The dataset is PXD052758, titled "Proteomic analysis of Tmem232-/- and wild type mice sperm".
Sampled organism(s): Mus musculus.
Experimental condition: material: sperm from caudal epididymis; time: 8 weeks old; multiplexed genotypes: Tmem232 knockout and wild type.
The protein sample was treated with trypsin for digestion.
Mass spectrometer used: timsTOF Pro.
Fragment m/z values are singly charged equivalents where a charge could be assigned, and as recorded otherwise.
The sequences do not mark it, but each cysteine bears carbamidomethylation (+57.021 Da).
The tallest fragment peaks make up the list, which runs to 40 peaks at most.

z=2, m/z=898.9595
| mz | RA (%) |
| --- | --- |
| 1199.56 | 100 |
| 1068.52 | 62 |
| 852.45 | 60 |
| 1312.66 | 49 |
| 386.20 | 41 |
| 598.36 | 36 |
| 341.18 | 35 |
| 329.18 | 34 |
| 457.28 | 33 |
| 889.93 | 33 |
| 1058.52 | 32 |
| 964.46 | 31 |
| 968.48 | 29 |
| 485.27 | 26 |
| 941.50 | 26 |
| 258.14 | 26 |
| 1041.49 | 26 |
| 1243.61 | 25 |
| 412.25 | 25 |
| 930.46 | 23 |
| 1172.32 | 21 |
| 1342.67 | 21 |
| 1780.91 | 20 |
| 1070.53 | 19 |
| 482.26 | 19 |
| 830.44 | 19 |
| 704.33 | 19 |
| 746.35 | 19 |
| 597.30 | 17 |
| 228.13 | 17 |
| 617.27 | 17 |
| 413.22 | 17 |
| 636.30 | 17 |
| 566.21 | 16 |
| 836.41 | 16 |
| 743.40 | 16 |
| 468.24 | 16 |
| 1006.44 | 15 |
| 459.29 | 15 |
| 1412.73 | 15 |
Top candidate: NITGVLMTDSDFVSAVK (secure)
Modified residues: none; Formula: C78H129N19O27S; Monoisotopic mass: 1795.9026 Da; Cleavages seen: 8 of 16; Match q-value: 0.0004; Precursor neutral mass: 1795.904 Da
Ion assignments: 1199.56 [y11]; 1068.52 [y10]; 852.45 [y8]; 1312.66 [y12]; 386.20 [b4]; 598.36 [b6]; 329.18 [b3]; 457.28 [a5]; 485.27 [b5]; 258.14 [int. TGV]; 830.44 [b8]; 228.13 [b2]